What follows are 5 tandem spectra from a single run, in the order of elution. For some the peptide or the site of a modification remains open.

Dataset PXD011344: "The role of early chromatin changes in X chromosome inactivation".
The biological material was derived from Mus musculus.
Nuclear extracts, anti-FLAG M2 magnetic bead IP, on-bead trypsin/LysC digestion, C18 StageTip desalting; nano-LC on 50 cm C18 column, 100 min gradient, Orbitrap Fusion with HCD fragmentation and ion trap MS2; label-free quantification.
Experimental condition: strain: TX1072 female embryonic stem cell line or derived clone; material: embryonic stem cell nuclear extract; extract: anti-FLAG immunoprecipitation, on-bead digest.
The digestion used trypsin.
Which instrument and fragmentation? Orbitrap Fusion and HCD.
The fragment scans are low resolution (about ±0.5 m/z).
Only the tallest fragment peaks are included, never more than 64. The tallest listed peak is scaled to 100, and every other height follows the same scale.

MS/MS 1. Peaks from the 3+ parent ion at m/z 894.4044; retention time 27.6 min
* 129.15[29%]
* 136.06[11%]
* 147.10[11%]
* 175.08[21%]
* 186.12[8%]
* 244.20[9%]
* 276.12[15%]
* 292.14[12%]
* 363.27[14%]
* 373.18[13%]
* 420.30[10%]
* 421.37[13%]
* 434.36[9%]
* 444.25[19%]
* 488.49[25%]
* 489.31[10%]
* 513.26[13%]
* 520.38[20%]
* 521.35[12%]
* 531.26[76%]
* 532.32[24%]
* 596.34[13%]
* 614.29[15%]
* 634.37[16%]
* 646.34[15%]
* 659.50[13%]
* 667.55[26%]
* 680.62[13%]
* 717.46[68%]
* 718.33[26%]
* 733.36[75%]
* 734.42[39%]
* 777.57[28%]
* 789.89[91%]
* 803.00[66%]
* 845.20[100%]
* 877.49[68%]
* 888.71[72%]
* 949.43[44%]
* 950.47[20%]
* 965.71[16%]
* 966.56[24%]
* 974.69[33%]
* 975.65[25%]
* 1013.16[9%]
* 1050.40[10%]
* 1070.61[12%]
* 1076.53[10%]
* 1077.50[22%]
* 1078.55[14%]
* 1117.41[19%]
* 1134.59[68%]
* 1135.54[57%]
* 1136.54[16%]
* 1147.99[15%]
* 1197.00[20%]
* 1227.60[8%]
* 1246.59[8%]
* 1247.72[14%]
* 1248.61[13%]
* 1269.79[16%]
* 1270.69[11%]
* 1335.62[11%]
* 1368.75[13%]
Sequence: GKEESCVPASQETSLGQDTSDPASTR with an M+1 precursor
Match confidence: 70%
Runners-up: GKEESCVPASQ[Deamidated]ETSLGQDTSDPASTR (10%)
The 1 Da shift has two readings: isotope or deamidation.
Labelled peaks (best match):
* 129.15[29%] <?>
* 136.06[11%] <?>
* 147.10[11%] <?>
* 175.08[21%] <y1>
* 186.12[8%] <b2>
* 244.20[9%] <?>
* 276.12[15%] <y2>
* 292.14[12%] <?>
* 363.27[14%] <y3>
* 373.18[13%] <?>
* 420.30[10%] <?>
* 421.37[13%] <?>
* 434.36[9%] <y4>
* 444.25[19%] <b4>
* 488.49[25%] <?>
* 489.31[10%] <?>
* 513.26[13%] <b5-18 or y5-18>
* 520.38[20%] <?>
* 521.35[12%] <?>
* 531.26[76%] <y5 or b5>
* 532.32[24%] <?>
* 596.34[13%] <?>
* 614.29[15%] <?>
* 634.37[16%] <b6>
* 646.34[15%] <y6>
* 659.50[13%] <?>
* 667.55[26%] <?>
* 680.62[13%] <?>
* 717.46[68%] <b14^2>
* 718.33[26%] <?>
* 733.36[75%] <y7 or b7>
* 734.42[39%] <?>
* 777.57[28%] <?>
* 789.89[91%] <?>
* 803.00[66%] <?>
* 845.20[100%] <?>
* 877.49[68%] <?>
* 888.71[72%] <?>
* 949.43[44%] <y9>
* 950.47[20%] <y9 13C>
* 965.71[16%] <?>
* 966.56[24%] <?>
* 974.69[33%] <y19^2 or b19^2>
* 975.65[25%] <?>
* 1013.16[9%] <?>
* 1050.40[10%] <?>
* 1070.61[12%] <?>
* 1076.53[10%] <?>
* 1077.50[22%] <y10>
* 1078.55[14%] <y10 13C>
* 1117.41[19%] <?>
* 1134.59[68%] <y11>
* 1135.54[57%] <y11 13C>
* 1136.54[16%] <?>
* 1147.99[15%] <?>
* 1197.00[20%] <?>
* 1227.60[8%] <b12-18>
* 1246.59[8%] <?>
* 1247.72[14%] <y12>
* 1248.61[13%] <y12 13C>
* 1269.79[16%] <?>
* 1270.69[11%] <?>
* 1335.62[11%] <?>
* 1368.75[13%] <?>

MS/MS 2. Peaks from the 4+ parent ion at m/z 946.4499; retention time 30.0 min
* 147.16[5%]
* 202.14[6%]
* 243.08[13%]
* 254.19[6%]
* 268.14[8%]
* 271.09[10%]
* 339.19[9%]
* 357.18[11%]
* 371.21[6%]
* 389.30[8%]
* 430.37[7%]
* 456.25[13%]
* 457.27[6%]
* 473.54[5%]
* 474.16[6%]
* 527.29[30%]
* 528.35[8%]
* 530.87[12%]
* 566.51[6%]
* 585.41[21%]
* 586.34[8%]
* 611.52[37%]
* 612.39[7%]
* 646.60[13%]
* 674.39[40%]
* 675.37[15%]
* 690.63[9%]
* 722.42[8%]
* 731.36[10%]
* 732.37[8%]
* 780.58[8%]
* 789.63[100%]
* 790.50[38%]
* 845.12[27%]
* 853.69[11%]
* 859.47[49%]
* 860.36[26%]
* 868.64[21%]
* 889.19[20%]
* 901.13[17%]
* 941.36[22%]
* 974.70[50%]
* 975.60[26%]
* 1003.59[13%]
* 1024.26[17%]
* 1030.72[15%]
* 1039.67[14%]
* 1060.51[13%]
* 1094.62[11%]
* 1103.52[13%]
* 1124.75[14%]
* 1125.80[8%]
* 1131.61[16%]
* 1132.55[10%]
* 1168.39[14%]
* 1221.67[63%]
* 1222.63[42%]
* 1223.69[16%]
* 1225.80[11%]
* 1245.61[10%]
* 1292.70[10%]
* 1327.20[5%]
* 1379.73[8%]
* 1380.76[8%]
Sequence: NRNAAFGQSGGANSDSNSVGNAQPTSAPSVESHPVLEK with an M+1 precursor
Match confidence: 50%
Runners-up: NRNAAFGQSGGANSDSN[Deamidated]SVGNAQPTSAPSVESHPVLEK (15%); NRNAAFGQSGGANSDSNSVGN[Deamidated]AQPTSAPSVESHPVLEK (10%); NRNAAFGQSGGAN[Deamidated]SDSNSVGNAQPTSAPSVESHPVLEK (5%)
From protein: YTH domain-containing family protein 1 (Ythdf1, P59326)
Labelled peaks (best match):
* 147.16[5%] <y1>
* 202.14[6%] <?>
* 243.08[13%] <?>
* 254.19[6%] <b2-17>
* 268.14[8%] <?>
* 271.09[10%] <b2>
* 339.19[9%] <?>
* 357.18[11%] <a3 or b7-18^2>
* 371.21[6%] <y3-18>
* 389.30[8%] <y3>
* 430.37[7%] <b8^2>
* 456.25[13%] <b4>
* 457.27[6%] <?>
* 473.54[5%] <?>
* 474.16[6%] <?>
* 527.29[30%] <b5>
* 528.35[8%] <b5 13C>
* 530.87[12%] <b11^2>
* 566.51[6%] <b12^2>
* 585.41[21%] <y5>
* 586.34[8%] <y5 13C>
* 611.52[37%] <y11^2>
* 612.39[7%] <?>
* 646.60[13%] <?>
* 674.39[40%] <b6>
* 675.37[15%] <b6 13C>
* 690.63[9%] <y13^2>
* 722.42[8%] <y6>
* 731.36[10%] <b7>
* 732.37[8%] <?>
* 780.58[8%] <?>
* 789.63[100%] <y15^2>
* 790.50[38%] <?>
* 845.12[27%] <?>
* 853.69[11%] <y16^2>
* 859.47[49%] <b8>
* 860.36[26%] <b8 13C>
* 868.64[21%] <b18^2>
* 889.19[20%] <y17^2>
* 901.13[17%] <?>
* 941.36[22%] <?>
* 974.70[50%] <y19^2>
* 975.60[26%] <?>
* 1003.59[13%] <b10 or b21^2>
* 1024.26[17%] <y20^2>
* 1030.72[15%] <?>
* 1039.67[14%] <?>
* 1060.51[13%] <b11>
* 1094.62[11%] <?>
* 1103.52[13%] <?>
* 1124.75[14%] <y22^2 or y10>
* 1125.80[8%] <?>
* 1131.61[16%] <b12>
* 1132.55[10%] <b12 13C>
* 1168.39[14%] <y23^2>
* 1221.67[63%] <y11>
* 1222.63[42%] <y11 13C>
* 1223.69[16%] <?>
* 1225.80[11%] <y24^2>
* 1245.61[10%] <b13 or b26^2>
* 1292.70[10%] <y12>
* 1327.20[5%] <?>
* 1379.73[8%] <y13>
* 1380.76[8%] <y13 13C>

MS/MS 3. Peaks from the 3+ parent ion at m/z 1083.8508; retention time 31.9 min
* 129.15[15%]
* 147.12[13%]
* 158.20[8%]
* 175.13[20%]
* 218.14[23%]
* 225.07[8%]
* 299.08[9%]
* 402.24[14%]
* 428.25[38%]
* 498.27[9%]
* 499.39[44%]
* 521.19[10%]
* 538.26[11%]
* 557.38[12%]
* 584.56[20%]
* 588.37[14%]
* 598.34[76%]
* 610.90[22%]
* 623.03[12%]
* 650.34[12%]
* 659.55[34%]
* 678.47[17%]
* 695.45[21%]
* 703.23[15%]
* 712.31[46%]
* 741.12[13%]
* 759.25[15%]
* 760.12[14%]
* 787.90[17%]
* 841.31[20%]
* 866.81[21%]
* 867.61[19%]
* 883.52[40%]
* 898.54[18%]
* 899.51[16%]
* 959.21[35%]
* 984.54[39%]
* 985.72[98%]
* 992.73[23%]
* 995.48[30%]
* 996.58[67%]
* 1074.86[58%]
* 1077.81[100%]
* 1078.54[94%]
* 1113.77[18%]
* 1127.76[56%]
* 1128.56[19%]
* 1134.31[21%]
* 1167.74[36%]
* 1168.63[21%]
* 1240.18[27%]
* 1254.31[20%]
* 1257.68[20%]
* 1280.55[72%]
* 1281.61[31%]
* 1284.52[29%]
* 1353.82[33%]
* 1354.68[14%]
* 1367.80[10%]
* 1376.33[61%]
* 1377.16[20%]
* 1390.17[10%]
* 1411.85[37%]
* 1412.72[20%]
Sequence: SD[Dehydrated]NEETLGRPAQPPNAGESPHSPGVEDAPIAK
Match confidence: 35%
Runners-up: S[Dehydrated]DNEETLGRPAQPPNAGESPHSPGVEDAPIAK (25%); SDNE[Dehydrated]ETLGRPAQPPNAGESPHSPGVEDAPIAK (20%); SDNEE[Dehydrated]TLGRPAQPPNAGESPHSPGVEDAPIAK (5%)
The peaks do not settle the modification site.
From protein: LIM domain and actin-binding protein 1 (Lima1, Q9ERG0)
Labelled peaks (best match):
* 129.15[15%] <y1-18>
* 147.12[13%] <y1>
* 158.20[8%] <?>
* 175.13[20%] <?>
* 218.14[23%] <y2>
* 225.07[8%] <?>
* 299.08[9%] <b3>
* 402.24[14%] <?>
* 428.25[38%] <y4 or b4>
* 498.27[9%] <?>
* 499.39[44%] <y5>
* 521.19[10%] <?>
* 538.26[11%] <?>
* 557.38[12%] <b5>
* 584.56[20%] <?>
* 588.37[14%] <?>
* 598.34[76%] <?>
* 610.90[22%] <y12^2>
* 623.03[12%] <?>
* 650.34[12%] <?>
* 659.55[34%] <y13^2>
* 678.47[17%] <?>
* 695.45[21%] <?>
* 703.23[15%] <y14^2>
* 712.31[46%] <?>
* 741.12[13%] <?>
* 759.25[15%] <?>
* 760.12[14%] <?>
* 787.90[17%] <?>
* 841.31[20%] <?>
* 866.81[21%] <?>
* 867.61[19%] <?>
* 883.52[40%] <?>
* 898.54[18%] <y27^3>
* 899.51[16%] <?>
* 959.21[35%] <?>
* 984.54[39%] <b9>
* 985.72[98%] <y20^2>
* 992.73[23%] <?>
* 995.48[30%] <?>
* 996.58[67%] <y10>
* 1074.86[58%] <?>
* 1077.81[100%] <p-18^3>
* 1078.54[94%] <?>
* 1113.77[18%] <?>
* 1127.76[56%] <b22^2>
* 1128.56[19%] <?>
* 1134.31[21%] <?>
* 1167.74[36%] <?>
* 1168.63[21%] <?>
* 1240.18[27%] <y25^2>
* 1254.31[20%] <b25^2>
* 1257.68[20%] <?>
* 1280.55[72%] <b12>
* 1281.61[31%] <b12 13C>
* 1284.52[29%] <?>
* 1353.82[33%] <?>
* 1354.68[14%] <?>
* 1367.80[10%] <?>
* 1376.33[61%] <b27^2>
* 1377.16[20%] <?>
* 1390.17[10%] <?>
* 1411.85[37%] <y28^2 or b28^2>
* 1412.72[20%] <?>

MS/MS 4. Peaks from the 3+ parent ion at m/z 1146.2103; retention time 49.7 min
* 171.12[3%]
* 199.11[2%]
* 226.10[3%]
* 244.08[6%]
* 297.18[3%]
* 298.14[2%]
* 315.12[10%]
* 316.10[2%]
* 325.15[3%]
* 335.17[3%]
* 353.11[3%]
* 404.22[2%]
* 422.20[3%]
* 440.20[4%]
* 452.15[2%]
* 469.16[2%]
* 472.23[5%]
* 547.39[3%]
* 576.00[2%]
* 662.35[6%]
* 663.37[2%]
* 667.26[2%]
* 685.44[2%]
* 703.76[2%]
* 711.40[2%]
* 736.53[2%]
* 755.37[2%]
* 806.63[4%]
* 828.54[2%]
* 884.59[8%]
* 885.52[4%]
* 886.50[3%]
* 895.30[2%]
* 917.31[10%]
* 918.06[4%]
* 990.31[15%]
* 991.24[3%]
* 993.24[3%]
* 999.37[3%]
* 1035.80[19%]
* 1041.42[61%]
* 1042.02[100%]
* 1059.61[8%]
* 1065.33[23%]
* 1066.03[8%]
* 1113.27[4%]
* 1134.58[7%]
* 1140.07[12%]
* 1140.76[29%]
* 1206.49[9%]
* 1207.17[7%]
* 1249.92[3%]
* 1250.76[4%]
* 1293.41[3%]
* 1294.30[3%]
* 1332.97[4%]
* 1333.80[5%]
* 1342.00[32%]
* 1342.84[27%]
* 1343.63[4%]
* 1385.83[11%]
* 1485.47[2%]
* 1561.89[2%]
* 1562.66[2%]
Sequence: QDAPGPTSPSSPTAVASTQSAEWN[Deamidated]KYDDRLMK
Match confidence: 40%
Runners-up: QDAPGPTSPSSPTAVASTQSAEWNKYDDRLMK with an M+1 precursor (20%); QDAPGPTSPSSPTAVASTQ[Deamidated]SAEWNKYDDRLMK (20%)
Labelled peaks (best match):
* 171.12[3%] <?>
* 199.11[2%] <?>
* 226.10[3%] <b2-18>
* 244.08[6%] <b2>
* 297.18[3%] <b3-18>
* 298.14[2%] <?>
* 315.12[10%] <b3>
* 316.10[2%] <?>
* 325.15[3%] <?>
* 335.17[3%] <?>
* 353.11[3%] <?>
* 404.22[2%] <?>
* 422.20[3%] <?>
* 440.20[4%] <?>
* 452.15[2%] <b5-17>
* 469.16[2%] <b5>
* 472.23[5%] <?>
* 547.39[3%] <y4>
* 576.00[2%] <?>
* 662.35[6%] <y5>
* 663.37[2%] <y5 13C>
* 667.26[2%] <b7>
* 685.44[2%] <?>
* 703.76[2%] <?>
* 711.40[2%] <?>
* 736.53[2%] <?>
* 755.37[2%] <?>
* 806.63[4%] <?>
* 828.54[2%] <?>
* 884.59[8%] <?>
* 885.52[4%] <?>
* 886.50[3%] <?>
* 895.30[2%] <y24^3>
* 917.31[10%] <?>
* 918.06[4%] <?>
* 990.31[15%] <y27^3>
* 991.24[3%] <?>
* 993.24[3%] <?>
* 999.37[3%] <?>
* 1035.80[19%] <?>
* 1041.42[61%] <y29^3>
* 1042.02[100%] <?>
* 1059.61[8%] <?>
* 1065.33[23%] <y30^3>
* 1066.03[8%] <?>
* 1113.27[4%] <?>
* 1134.58[7%] <?>
* 1140.07[12%] <p-18^3>
* 1140.76[29%] <?>
* 1206.49[9%] <y21^2 or b13-17>
* 1207.17[7%] <?>
* 1249.92[3%] <?>
* 1250.76[4%] <?>
* 1293.41[3%] <?>
* 1294.30[3%] <?>
* 1332.97[4%] <?>
* 1333.80[5%] <?>
* 1342.00[32%] <y24^2>
* 1342.84[27%] <?>
* 1343.63[4%] <?>
* 1385.83[11%] <y25^2>
* 1485.47[2%] <?>
* 1561.89[2%] <y29^2>
* 1562.66[2%] <?>

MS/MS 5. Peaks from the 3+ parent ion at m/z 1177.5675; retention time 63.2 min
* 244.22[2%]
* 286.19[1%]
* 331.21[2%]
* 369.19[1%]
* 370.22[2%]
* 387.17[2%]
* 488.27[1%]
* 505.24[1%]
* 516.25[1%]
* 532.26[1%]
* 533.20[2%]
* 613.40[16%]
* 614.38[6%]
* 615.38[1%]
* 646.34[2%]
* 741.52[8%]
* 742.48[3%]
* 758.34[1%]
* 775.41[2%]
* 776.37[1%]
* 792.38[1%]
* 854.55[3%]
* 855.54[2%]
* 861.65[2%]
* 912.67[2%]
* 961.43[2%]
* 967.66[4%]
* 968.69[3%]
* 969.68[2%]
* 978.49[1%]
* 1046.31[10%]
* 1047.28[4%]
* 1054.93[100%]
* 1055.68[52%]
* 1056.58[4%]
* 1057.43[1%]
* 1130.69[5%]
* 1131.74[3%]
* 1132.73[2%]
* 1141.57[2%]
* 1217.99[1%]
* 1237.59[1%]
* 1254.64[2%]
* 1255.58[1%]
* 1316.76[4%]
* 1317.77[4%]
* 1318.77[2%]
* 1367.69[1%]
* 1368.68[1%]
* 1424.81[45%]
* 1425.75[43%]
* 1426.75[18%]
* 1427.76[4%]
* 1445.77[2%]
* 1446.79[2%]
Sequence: EPVEASEWNKTSSKDVNISDALQDQLNEQQK
Match confidence: 20%
Runners-up: KFLVPDMM[Oxidation]DDICQEQFLELSYLNGVPEPSR with an M+1 precursor (20%); KFLVPDM[Oxidation]MDDICQEQFLELSYLNGVPEPSR with an M+1 precursor (20%)
Labelled peaks (best match):
* 244.22[2%] <?>
* 286.19[1%] <?>
* 331.21[2%] <?>
* 369.19[1%] <?>
* 370.22[2%] <?>
* 387.17[2%] <?>
* 488.27[1%] <?>
* 505.24[1%] <?>
* 516.25[1%] <?>
* 532.26[1%] <?>
* 533.20[2%] <?>
* 613.40[16%] <b6>
* 614.38[6%] <b6 13C>
* 615.38[1%] <?>
* 646.34[2%] <?>
* 741.52[8%] <y6-18>
* 742.48[3%] <?>
* 758.34[1%] <?>
* 775.41[2%] <?>
* 776.37[1%] <?>
* 792.38[1%] <?>
* 854.55[3%] <?>
* 855.54[2%] <?>
* 861.65[2%] <?>
* 912.67[2%] <?>
* 961.43[2%] <?>
* 967.66[4%] <?>
* 968.69[3%] <?>
* 969.68[2%] <?>
* 978.49[1%] <?>
* 1046.31[10%] <?>
* 1047.28[4%] <?>
* 1054.93[100%] <?>
* 1055.68[52%] <?>
* 1056.58[4%] <?>
* 1057.43[1%] <?>
* 1130.69[5%] <?>
* 1131.74[3%] <?>
* 1132.73[2%] <?>
* 1141.57[2%] <?>
* 1217.99[1%] <?>
* 1237.59[1%] <?>
* 1254.64[2%] <?>
* 1255.58[1%] <?>
* 1316.76[4%] <?>
* 1317.77[4%] <?>
* 1318.77[2%] <?>
* 1367.69[1%] <?>
* 1368.68[1%] <?>
* 1424.81[45%] <?>
* 1425.75[43%] <?>
* 1426.75[18%] <?>
* 1427.76[4%] <?>
* 1445.77[2%] <?>
* 1446.79[2%] <?>